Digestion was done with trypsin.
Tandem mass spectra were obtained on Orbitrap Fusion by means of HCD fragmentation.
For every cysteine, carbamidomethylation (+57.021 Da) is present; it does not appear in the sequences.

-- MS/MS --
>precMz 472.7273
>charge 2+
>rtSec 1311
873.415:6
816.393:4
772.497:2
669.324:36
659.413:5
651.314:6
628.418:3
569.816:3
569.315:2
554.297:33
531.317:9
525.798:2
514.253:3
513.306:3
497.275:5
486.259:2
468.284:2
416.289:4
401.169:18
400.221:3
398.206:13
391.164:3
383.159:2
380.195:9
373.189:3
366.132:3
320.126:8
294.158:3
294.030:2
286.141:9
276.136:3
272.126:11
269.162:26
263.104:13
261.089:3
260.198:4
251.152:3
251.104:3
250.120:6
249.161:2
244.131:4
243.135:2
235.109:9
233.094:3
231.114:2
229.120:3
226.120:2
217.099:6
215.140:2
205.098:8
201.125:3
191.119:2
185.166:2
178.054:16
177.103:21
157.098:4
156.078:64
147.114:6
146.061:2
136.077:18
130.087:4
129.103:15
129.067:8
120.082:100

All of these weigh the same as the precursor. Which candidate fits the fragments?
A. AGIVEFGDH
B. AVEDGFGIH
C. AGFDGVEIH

C.

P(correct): 0.99
Assignments:
120.082  immonium F
129.067  b2+
129.103  internal GV-CO
156.078  y1+
157.098  internal GV
177.103  internal GF-CO
201.125  internal VE-CO
205.098  internal GF
215.140  internal EI-CO
229.120  internal VE
235.109  internal FD-CO
243.135  internal EI
251.152  y2-H2O+
263.104  internal FD
269.162  y2+
272.126  internal DGV
276.136  b3+
286.141  internal GVE
320.126  internal GFD
380.195  y3-H2O+
391.164  b4+
398.206  y3+
401.169  internal DGVE
497.275  y4+
554.297  y5+
651.314  y6-H2O+
669.324  y6+
816.393  y7+
873.415  y8+